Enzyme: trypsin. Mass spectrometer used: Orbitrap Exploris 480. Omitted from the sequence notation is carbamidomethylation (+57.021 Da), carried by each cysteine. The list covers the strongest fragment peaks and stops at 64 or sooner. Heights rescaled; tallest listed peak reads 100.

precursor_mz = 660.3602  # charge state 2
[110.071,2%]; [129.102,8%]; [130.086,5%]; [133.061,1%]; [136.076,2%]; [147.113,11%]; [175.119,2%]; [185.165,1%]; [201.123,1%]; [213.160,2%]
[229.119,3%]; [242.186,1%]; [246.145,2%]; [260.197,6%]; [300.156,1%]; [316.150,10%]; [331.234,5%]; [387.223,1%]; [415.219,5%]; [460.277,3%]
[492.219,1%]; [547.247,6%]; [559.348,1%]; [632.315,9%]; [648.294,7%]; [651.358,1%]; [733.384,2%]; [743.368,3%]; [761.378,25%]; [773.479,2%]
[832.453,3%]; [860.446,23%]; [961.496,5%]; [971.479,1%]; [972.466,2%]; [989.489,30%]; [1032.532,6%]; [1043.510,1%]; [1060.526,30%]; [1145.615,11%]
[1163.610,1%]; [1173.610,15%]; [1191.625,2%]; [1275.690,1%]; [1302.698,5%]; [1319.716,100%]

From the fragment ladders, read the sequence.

The 2+ precursor at m/z 660.3602 corresponds to a neutral mass of 1318.706 Da.

y series, C-terminal residue first, counted from water plus a proton (19.018):
y1 147.113: +128.095 = K
y2 260.197: +113.084 = L/I
y3 331.234: +71.037 = A
y4 460.277: +129.043 = E
y5 559.348: +99.071 = V
y7 773.479: +214.131 = perhaps L/I + T (order unknown)
y? 1163.610: +390.131 = an unread stretch
Final y -> MH+: 156.10 = R

Series: b; read from: N-terminus; start: a proton (1.007):
b? 547.247: +546.240 = an unread stretch
b? 648.294: +101.047 = T
b? 761.378: +113.084 = L/I
b? 860.446: +99.068 = V
b? 989.489: +129.043 = E
b? 1060.526: +71.037 = A
b? 1173.610: +113.084 = L/I
Whole peptide (MH+, less water) minus the last b ion: 128.09 = K

Result: R[390.131 Da]TLVEALK, incomplete where a mass is shown. Any L could be I.

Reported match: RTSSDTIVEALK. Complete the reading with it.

Gap 390.131 -> TSSD (390.139)
The whole peptide comes to 1318.709 Da, against 1318.706 measured.

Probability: 99%
Fragment annotation: 129.102 y1-18, 130.086 y1-17, 147.113 y1, 185.165 internal-IV-28, 201.123 internal-VE-28, 213.160 internal-IV, 229.119 internal-VE, 242.186 y2-18, 260.197 y2, 300.156 internal-VEA, 331.234 y3, 460.277 y4, 547.247 b5, 559.348 y5, 648.294 b6, 651.358 prec-18^2+, 733.384 a7, 743.368 b7-18, 761.378 b7, 773.479 y7, 832.453 a8, 860.446 b8, 961.496 a9, 971.479 b9-18, 972.466 b9-17, 989.489 b9, 1032.532 a10, 1060.526 b10, 1145.615 a11, 1163.610 y11, 1173.610 b11, 1319.716 prec